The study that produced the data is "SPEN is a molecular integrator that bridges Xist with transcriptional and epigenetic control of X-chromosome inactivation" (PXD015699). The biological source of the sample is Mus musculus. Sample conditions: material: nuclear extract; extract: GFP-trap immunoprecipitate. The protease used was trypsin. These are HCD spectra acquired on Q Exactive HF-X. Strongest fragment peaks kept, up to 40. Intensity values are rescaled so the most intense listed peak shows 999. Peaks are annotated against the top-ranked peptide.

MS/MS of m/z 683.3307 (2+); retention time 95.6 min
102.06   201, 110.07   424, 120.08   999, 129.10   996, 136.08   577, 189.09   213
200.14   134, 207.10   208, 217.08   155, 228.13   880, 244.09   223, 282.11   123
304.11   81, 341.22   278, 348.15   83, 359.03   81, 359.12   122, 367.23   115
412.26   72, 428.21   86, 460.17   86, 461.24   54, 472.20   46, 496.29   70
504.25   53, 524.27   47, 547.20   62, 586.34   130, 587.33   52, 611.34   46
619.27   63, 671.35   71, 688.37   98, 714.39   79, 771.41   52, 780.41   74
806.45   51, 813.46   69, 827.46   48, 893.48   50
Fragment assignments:
120.08: immonium F
228.13: b2
341.22: b3
244.09: NE internal
189.09: y2-H2O
207.10: y2
102.06: immonium E
217.08: DT internal
200.14: a2
359.12: NED internal
688.37: b6
460.17: NEDT internal
428.21: NLAE internal
348.15: AEF internal
304.11: y3-H2O
412.26: b4
547.20: y5-H2O
504.25: EFLN internal
524.27: b5-NH3
472.20: LNED internal
Rank 1: LNLAEFLNEDTS
Chance of being right: 0.90
Not ruled out: n/a
Mods: none
Molecular formula: C59H92N14O23
Calculated mass: 1364.6460 Da
Mass error: +0.6 ppm
Intensity explained: 56%
Observed mass: 1364.647 Da